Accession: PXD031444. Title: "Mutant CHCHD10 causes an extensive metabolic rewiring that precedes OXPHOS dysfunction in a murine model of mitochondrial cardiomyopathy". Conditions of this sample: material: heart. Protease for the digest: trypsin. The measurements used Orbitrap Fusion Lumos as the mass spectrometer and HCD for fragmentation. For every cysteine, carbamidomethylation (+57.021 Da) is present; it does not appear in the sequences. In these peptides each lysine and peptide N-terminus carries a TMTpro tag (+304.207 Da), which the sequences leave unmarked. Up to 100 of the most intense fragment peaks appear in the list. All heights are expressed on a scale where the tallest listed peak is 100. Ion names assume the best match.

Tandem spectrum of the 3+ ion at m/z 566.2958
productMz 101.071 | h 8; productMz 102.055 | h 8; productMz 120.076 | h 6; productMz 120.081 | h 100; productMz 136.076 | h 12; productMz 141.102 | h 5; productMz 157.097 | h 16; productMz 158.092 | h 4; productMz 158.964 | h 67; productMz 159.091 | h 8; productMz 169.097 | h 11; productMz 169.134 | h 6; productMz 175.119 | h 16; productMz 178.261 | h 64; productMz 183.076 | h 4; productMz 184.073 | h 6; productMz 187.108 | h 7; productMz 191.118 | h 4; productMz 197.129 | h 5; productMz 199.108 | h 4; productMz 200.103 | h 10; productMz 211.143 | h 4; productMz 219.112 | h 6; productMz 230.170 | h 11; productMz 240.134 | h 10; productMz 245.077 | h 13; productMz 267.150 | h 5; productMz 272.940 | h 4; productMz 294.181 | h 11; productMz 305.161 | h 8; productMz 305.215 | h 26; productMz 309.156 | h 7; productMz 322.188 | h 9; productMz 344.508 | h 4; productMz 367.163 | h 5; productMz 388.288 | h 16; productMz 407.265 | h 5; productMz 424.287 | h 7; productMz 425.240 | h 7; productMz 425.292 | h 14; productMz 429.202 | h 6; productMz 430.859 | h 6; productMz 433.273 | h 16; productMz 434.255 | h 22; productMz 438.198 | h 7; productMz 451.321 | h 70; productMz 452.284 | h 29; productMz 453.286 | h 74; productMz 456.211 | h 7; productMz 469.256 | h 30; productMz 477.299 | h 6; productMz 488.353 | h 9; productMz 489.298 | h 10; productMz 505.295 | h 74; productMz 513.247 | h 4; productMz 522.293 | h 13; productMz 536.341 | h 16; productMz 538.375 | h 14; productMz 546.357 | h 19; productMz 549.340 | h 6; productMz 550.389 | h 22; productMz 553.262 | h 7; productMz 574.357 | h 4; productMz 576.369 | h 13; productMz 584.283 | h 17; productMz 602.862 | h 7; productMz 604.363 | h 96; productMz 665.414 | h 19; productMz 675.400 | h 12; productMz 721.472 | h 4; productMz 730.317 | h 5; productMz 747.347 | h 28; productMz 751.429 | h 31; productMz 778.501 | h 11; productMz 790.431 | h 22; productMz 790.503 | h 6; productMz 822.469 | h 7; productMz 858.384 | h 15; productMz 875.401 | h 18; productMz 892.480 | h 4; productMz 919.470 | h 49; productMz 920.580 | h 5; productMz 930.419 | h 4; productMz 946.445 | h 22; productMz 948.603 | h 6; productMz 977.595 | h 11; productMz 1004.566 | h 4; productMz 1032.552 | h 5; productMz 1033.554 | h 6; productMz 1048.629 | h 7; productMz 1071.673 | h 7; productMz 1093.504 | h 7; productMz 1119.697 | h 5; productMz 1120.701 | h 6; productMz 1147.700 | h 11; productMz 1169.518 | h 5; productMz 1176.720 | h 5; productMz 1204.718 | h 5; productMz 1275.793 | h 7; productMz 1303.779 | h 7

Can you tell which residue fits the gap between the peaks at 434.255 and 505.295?
The gap is 71.040, which matches alanine (A), residue mass 71.037.

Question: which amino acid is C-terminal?
Arginine, symbol R.

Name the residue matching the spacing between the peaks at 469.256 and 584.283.
The observed gap, 115.027, agrees with the residue mass of aspartate (D), 115.027.

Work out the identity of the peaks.
175.119 -> y1 +R, 322.188 -> y2 +F, 469.256 -> y3 +F, 584.283 -> y4 +D, 747.347 -> y5 +Y, 875.401 -> y6 +Q, 946.445 -> y7 +A, 1093.504 -> y8 +F, 434.255 -> b1 +E, 505.295 -> b2 +A, 604.363 -> b3 +V, 751.429 -> b4 +F, 822.469 -> b5 +A, 158.092 -> y1-NH3, 305.161 -> y2-NH3, 730.317 -> y5-NH3, 858.384 -> y6-NH3, 429.202 -> y6-H2O(2+), 477.299 -> a2, 576.369 -> a3, 101.071 -> Imm-Q, 102.055 -> Imm-E, 120.081 -> Imm-F, 136.076 -> Imm-Y, 305.215 -> intact tag

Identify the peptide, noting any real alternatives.
EAVFAQYDFFR
Confidence: 99%